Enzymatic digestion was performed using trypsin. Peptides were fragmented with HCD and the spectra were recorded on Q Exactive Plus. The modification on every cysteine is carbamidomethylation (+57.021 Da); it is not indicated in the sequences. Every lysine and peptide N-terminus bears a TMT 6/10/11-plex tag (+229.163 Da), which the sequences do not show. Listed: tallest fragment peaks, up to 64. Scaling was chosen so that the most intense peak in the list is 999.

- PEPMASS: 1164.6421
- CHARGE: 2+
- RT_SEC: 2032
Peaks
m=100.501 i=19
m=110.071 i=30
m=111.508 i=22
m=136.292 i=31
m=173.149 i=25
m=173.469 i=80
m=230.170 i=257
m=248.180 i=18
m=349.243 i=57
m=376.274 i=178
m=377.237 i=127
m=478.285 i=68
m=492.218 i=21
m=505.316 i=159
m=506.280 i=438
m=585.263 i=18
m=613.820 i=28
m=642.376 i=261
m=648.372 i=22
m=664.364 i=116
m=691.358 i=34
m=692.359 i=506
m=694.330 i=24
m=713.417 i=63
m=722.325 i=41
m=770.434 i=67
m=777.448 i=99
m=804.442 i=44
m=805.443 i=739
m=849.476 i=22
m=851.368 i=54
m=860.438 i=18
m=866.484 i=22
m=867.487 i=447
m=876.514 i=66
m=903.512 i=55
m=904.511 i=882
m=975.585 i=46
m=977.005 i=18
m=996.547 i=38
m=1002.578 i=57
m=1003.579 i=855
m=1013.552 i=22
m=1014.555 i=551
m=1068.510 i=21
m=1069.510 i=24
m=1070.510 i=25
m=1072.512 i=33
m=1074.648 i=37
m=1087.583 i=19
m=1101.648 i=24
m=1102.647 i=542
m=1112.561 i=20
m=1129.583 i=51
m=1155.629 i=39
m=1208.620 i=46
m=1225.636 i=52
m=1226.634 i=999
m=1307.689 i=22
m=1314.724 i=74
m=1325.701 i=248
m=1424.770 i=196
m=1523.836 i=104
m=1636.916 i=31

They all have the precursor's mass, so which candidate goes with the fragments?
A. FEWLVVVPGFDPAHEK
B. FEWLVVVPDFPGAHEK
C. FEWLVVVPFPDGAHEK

B
Matches among the b and y ions: 19 for A, 23 for B and 20 for C.

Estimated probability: 0.99
Fragment annotation: y1 (376.274); y2 (505.316); y3 (642.376); y4 (713.417); y5 (770.434); y6 (867.487); y7 (1014.555); y8 (1129.583); y9 (1226.634); y9^2 (613.820); y10 (1325.701); y11 (1424.770); y12 (1523.836); y13 (1636.916); b1 (377.237); b2 (506.280); b3 (692.359); b4 (805.443); b5 (904.511); b6 (1003.579); b7 (1102.647); b9 (1314.724); b15^2 (977.005); y6-H2O (849.476); y7-H2O (996.547); y8-NH3 (1112.561); y9-H2O (1208.620); y10-H2O (1307.689); a1 (349.243); a2 (478.285); a3 (664.364); a4 (777.448); a5 (876.514); a6 (975.585); a7 (1074.648); precursor-H2O^2 (1155.629); internal-PGAHE (492.218); internal-PDFPGA (585.263); immonium H (110.071); whole tag (230.170)